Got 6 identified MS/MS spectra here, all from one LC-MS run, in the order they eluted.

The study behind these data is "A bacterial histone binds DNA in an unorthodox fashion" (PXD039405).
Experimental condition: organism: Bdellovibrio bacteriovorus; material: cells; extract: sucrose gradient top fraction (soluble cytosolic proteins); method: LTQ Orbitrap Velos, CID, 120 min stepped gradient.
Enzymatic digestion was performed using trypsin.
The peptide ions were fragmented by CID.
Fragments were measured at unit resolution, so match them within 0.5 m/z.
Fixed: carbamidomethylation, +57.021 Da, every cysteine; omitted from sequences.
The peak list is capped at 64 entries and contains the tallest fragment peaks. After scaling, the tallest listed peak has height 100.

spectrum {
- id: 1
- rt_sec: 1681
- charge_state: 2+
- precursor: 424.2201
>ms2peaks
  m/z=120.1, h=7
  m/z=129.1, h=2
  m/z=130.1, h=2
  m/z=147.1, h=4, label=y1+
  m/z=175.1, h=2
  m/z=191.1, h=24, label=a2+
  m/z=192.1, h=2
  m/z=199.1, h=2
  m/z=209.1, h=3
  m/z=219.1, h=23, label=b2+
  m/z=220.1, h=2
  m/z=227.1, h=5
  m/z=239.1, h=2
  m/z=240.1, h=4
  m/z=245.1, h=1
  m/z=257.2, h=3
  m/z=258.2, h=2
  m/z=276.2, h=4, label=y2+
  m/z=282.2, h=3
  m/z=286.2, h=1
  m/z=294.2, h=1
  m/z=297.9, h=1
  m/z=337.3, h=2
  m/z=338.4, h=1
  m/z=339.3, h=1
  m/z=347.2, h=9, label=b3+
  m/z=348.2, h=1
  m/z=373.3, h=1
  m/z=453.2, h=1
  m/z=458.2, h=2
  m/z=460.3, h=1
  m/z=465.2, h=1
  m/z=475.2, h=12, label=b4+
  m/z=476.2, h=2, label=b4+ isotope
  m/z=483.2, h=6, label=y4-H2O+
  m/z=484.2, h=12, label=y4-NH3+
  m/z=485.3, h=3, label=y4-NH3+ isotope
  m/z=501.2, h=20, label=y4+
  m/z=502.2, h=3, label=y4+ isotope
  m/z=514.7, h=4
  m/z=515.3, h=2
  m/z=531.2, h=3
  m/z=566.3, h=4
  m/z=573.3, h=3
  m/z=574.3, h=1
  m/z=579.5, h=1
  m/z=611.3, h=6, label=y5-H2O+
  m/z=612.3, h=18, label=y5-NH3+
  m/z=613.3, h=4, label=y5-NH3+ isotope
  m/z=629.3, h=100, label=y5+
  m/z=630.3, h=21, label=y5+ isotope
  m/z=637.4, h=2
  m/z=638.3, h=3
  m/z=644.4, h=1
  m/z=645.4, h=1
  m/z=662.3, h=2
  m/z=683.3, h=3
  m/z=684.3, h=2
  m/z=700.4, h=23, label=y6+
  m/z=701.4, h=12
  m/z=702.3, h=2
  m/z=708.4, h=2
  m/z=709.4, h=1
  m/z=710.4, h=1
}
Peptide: FAQQPEK, probability 0.99

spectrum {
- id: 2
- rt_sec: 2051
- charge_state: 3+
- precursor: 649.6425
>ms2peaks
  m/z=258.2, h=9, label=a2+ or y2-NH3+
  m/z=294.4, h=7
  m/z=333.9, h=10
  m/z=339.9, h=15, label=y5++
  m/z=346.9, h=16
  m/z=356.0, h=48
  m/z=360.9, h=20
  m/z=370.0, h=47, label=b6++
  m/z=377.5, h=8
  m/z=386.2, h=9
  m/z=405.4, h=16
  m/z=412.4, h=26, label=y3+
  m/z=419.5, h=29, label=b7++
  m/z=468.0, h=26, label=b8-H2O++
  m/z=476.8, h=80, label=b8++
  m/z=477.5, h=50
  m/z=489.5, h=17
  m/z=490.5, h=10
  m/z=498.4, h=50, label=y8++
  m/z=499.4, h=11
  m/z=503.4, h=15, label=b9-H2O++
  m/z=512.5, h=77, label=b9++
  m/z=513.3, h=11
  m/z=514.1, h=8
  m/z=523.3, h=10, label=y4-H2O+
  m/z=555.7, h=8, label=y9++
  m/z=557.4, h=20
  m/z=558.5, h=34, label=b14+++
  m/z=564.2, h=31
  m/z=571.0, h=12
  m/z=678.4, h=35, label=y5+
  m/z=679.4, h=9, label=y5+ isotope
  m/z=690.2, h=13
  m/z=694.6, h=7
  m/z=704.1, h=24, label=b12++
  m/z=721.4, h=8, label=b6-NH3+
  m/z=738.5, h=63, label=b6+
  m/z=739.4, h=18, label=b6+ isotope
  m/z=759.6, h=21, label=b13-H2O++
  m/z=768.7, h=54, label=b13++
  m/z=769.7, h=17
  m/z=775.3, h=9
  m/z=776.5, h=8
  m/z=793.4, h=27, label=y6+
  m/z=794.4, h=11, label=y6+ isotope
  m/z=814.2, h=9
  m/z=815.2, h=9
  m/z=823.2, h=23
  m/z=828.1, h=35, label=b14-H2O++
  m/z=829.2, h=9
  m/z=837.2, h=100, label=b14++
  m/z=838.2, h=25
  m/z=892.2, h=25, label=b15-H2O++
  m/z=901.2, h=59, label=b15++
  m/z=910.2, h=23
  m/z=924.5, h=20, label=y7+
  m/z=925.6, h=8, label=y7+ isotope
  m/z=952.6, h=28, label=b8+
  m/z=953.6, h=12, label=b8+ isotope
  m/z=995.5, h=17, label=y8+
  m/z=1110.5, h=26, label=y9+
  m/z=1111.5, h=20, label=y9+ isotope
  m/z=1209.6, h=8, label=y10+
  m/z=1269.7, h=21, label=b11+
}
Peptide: ERLTTHVDAMDHEHQK, probability 0.99

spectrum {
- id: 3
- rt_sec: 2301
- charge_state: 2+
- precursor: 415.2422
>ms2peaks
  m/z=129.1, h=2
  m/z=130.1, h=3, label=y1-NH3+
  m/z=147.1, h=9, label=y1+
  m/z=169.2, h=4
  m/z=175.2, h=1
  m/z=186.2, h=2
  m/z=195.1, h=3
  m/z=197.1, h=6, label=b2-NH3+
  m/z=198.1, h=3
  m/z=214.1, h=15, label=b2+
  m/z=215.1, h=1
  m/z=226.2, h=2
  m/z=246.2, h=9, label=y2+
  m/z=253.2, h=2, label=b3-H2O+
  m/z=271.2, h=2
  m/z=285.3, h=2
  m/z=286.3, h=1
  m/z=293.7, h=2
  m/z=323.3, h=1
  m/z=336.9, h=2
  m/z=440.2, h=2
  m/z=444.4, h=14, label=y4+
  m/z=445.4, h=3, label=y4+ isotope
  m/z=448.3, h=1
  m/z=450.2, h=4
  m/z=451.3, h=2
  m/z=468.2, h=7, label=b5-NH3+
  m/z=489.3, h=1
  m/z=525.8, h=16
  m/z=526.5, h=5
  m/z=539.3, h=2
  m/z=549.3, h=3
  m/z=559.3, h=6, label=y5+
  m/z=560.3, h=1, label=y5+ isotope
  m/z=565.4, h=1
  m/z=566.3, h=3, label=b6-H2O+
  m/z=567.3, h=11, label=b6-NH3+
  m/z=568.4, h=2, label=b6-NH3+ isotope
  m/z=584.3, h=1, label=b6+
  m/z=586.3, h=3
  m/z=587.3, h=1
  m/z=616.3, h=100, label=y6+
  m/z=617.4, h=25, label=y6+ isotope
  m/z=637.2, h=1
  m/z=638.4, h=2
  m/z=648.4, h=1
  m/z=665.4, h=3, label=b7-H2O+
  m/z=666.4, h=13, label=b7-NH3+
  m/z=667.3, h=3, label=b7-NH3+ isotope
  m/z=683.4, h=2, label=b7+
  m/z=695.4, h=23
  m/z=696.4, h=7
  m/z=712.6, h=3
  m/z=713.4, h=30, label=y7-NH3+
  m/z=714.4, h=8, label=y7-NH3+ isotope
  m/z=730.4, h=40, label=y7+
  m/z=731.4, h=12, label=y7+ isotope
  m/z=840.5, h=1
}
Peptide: VNGDVVVK, probability 0.99

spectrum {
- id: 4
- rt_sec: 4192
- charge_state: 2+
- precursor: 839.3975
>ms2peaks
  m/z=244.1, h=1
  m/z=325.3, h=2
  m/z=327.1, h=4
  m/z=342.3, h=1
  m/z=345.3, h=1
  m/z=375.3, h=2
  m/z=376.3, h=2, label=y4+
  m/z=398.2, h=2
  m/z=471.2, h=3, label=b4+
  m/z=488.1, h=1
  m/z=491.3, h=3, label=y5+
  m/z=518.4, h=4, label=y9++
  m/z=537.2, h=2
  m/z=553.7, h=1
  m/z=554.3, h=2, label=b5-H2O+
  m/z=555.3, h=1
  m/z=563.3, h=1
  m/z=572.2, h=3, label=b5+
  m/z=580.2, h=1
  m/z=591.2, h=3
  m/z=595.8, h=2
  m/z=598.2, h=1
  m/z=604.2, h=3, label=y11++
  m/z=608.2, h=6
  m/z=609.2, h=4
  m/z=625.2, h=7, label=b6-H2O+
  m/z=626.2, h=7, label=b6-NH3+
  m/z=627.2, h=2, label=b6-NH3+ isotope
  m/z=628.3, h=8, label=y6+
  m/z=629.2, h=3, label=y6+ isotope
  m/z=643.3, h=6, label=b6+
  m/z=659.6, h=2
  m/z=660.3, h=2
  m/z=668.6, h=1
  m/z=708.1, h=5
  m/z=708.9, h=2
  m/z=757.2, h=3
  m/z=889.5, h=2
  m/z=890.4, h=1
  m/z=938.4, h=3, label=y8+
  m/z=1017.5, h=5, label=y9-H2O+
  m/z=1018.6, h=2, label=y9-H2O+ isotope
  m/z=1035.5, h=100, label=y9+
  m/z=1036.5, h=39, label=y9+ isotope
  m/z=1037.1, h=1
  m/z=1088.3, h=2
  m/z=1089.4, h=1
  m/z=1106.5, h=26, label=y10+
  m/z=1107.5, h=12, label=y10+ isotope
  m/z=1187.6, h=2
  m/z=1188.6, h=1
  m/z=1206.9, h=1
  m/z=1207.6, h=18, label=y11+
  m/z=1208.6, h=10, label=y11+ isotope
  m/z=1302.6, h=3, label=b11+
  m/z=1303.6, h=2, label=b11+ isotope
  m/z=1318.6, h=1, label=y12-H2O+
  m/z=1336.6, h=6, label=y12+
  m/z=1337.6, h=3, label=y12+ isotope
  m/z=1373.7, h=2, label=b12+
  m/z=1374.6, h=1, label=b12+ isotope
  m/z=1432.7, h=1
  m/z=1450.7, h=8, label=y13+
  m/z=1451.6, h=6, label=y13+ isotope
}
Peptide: NINETAPYFHDASAK, probability 0.99

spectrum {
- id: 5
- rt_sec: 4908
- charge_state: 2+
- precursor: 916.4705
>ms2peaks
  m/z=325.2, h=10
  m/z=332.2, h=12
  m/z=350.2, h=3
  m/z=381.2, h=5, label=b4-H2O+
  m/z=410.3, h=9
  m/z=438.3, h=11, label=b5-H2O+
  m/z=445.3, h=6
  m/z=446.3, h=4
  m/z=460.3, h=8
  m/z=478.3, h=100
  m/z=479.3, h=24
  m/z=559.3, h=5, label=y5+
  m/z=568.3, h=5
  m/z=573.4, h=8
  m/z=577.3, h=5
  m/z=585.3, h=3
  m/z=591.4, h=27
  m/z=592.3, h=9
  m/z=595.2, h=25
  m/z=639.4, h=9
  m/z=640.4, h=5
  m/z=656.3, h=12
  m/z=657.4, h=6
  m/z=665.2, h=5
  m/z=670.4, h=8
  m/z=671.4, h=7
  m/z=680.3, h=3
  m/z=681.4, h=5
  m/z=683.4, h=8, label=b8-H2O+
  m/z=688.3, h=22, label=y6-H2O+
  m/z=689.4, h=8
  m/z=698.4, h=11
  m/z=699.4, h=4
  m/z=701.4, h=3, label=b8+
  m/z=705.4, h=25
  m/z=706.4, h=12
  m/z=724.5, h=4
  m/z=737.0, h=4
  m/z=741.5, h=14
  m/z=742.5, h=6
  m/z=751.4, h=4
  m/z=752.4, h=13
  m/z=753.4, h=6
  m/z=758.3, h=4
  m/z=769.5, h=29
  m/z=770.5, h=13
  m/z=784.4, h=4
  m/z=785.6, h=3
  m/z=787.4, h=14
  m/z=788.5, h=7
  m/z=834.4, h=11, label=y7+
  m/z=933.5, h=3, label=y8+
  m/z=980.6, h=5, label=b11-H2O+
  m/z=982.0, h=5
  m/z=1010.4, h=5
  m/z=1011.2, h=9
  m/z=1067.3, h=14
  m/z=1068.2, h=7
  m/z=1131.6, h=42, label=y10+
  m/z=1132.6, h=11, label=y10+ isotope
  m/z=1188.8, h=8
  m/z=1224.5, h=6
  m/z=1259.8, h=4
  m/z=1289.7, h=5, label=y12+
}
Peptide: VLEGGSGTPTVQM[Oxidation]LANNK, probability 0.90

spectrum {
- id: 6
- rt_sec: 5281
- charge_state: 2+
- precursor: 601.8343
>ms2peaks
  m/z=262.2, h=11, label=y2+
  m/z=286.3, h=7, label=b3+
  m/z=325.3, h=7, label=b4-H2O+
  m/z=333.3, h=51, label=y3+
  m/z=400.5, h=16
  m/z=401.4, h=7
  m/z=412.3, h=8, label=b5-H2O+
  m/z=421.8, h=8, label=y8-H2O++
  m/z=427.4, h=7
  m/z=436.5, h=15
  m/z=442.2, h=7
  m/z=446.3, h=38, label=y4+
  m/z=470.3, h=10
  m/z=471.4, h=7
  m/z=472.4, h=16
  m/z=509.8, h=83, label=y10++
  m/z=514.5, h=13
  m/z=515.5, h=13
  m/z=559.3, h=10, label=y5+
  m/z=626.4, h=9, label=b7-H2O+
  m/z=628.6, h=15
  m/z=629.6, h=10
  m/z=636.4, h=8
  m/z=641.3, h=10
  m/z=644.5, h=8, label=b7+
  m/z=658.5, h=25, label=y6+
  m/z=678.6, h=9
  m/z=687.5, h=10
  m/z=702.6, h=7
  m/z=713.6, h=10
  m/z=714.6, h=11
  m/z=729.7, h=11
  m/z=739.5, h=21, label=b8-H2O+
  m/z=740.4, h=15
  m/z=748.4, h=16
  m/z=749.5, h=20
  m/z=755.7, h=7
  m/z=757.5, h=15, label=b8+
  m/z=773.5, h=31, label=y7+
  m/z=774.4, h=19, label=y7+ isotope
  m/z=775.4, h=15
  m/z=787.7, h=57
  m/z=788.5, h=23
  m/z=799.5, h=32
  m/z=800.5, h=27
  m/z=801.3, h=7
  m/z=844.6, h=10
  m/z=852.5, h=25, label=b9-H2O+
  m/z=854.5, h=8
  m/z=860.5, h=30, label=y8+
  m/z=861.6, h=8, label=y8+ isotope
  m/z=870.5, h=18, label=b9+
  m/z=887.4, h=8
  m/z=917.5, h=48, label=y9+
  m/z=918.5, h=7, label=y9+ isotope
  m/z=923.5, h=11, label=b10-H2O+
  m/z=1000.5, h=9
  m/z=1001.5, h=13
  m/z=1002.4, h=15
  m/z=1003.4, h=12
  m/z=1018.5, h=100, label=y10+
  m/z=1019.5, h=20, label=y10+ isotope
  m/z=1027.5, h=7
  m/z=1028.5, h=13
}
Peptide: ALTGSDVLIADK, probability 0.99